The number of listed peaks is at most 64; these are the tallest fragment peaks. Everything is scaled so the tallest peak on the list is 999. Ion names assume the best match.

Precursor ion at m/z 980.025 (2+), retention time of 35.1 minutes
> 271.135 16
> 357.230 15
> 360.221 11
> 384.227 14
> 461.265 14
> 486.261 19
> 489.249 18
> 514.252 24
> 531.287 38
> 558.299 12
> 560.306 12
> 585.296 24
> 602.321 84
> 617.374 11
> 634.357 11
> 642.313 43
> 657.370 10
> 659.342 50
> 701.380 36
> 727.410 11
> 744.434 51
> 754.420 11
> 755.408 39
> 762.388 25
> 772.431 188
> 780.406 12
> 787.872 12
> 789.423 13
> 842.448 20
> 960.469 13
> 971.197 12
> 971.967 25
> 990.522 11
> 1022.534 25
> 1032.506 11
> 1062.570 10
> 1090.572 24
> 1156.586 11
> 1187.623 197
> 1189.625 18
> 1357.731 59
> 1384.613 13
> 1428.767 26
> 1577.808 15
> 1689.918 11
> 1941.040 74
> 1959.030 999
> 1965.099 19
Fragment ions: 271.135 b3+; 360.221 y3+; 384.227 b4+; 461.265 y4+; 486.261 y9-H2O++; 514.252 b5-NH3+; 531.287 b5+; 585.296 b6-NH3+; 602.321 b6+; 642.313 b7-NH3+; 659.342 b7+; 744.434 a8+; 754.420 b8-H2O+; 755.408 b8-NH3+; 762.388 y7+; 772.431 b8+; 1090.572 y10+; 1187.623 y11+; 1357.731 y13+; 1428.767 y14+; 1959.030 precursor+
What it could be:
#1 QAAIFAGLPTNIEATTVNK (high)
Modified residues: none
Formula: C87H143N23O28
Monoisotopic mass: 1958.0473 Da
Cleavages seen: 10 of 18
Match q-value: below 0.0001
Protein: acetyl-CoA C-acetyltransferase (PDIGIT_LOCUS3746, A0A9W4UAJ7)
Species: Periconia digitata
Order not fixed by the main ion series: Q1-A3, T10-I12, E13-T15, V17-K19

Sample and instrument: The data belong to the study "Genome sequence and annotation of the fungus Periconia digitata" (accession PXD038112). The sample originates from Periconia digitata. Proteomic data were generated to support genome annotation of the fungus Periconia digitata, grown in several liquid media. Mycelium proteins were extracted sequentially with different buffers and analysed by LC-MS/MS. Proteolytic enzyme: trypsin. The instrument was timsTOF Pro.